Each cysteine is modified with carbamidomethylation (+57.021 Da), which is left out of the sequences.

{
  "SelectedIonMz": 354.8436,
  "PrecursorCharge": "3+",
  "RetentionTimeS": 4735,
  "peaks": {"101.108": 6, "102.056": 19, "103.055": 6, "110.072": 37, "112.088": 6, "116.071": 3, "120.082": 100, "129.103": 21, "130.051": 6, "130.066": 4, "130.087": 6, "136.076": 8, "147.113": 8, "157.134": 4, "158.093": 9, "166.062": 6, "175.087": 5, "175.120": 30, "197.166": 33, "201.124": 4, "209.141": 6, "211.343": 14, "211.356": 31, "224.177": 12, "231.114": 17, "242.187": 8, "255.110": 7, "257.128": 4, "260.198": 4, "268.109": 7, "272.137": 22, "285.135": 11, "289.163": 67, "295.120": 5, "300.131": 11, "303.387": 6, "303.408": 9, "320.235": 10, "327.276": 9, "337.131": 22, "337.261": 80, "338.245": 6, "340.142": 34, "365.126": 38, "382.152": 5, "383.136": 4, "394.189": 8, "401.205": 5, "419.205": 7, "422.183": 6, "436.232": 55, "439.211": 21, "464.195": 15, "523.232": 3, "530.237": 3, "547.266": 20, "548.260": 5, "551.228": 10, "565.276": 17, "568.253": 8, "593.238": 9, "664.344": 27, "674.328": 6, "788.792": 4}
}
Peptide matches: {"NFHVEFNR": "99%"}
Mods: none
Mass error: +4.4 ppm
Matched intensity: 44%
Cleavages seen: 6 of 7
Labelled peaks:
- y1+ +R, 175.120
- y2+ +N, 289.163
- y3+ +F, 436.232
- y4+ +E, 565.276
- y5+ +V, 664.344
- y6++ +H, 401.205
- y1-NH3+, 158.093
- y2-NH3+, 272.137
- y3-NH3+, 419.205
- y4-H2O+, 547.266
- b3-NH3+, 382.152
- internal FH, 285.135
- immonium E, 102.056
- immonium H, 110.072
- immonium R-NH3, 112.088
- immonium F, 120.082

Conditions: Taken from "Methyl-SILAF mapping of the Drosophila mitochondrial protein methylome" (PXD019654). Organism of origin: Drosophila melanogaster. Larvae grown on holidic food with light or isotope-labelled serine; total larval proteins reduced, alkylated, trypsin-digested, desalted on C18; LC-MS/MS on Q Exactive HF. The sample was digested using trypsin. Fragmented by HCD.